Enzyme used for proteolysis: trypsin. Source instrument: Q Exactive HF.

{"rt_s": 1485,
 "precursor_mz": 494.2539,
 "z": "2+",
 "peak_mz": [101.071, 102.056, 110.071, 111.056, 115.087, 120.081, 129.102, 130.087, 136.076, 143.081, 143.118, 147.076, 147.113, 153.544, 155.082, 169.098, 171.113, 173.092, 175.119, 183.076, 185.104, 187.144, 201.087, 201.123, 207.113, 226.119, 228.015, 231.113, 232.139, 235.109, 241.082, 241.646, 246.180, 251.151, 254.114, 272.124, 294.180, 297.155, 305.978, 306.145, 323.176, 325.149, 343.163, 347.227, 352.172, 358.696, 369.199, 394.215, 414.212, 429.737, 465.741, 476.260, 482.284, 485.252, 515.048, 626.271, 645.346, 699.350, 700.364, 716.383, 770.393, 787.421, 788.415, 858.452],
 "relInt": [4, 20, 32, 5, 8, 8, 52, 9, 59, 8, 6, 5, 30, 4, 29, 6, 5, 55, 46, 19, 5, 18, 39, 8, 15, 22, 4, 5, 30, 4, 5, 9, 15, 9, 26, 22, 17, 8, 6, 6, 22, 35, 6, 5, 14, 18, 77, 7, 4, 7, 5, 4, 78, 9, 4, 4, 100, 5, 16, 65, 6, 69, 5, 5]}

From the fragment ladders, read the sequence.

With m/z 494.2539 and charge 2+, the precursor has a neutral mass of 986.493 Da.

We read the y series from the C-terminus, starting from water plus a proton (19.018):
y1 175.119: +156.101 = R
y2 232.139: +57.020 = G
y3 369.199: +137.060 = H
y4 482.284: +113.085 = L/I
y5 645.346: +163.062 = Y
y6 716.383: +71.037 = A
y7 787.421: +71.038 = A
y8 858.452: +71.031 = A
Subtracting the last y ion from MH+: 129.05 = E

b series read N-terminus first; origin at a proton (1.007):
b2 201.087: +200.080 = a gap that could be A + E
b3 272.124: +71.037 = A
b4 343.163: +71.039 = A

The sequence assigned to this spectrum is EAAAYLHGR, and its computed mass is 986.493 Da. The masses do not tell L from I, so that choice is not read from the ladders.

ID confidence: very strong, 99%
Annotation:
- 102.06: a1
- 110.07: imm. H
- 115.09: AA-28 internal
- 136.08: imm. Y
- 143.08: AA internal
- 173.09: a2
- 175.12: y1
- 183.08: b2-18
- 201.09: b2
- 207.11: AY-28 internal
- 232.14: y2
- 235.11: AY internal
- 241.65: y4^2+
- 251.15: LH internal
- 254.11: b3-18
- 272.12: b3
- 306.15: AAY internal
- 323.18: y5^2+
- 325.15: b4-18
- 343.16: b4
- 352.17: y3-17
- 358.70: y6^2+
- 369.20: y3
- 394.22: y7^2+
- 414.21: YLH internal
- 429.74: y8^2+
- 482.28: y4
- 485.25: parent-18^2+
- 645.35: y5
- 716.38: y6
- 770.39: y7-17
- 787.42: y7
- 858.45: y8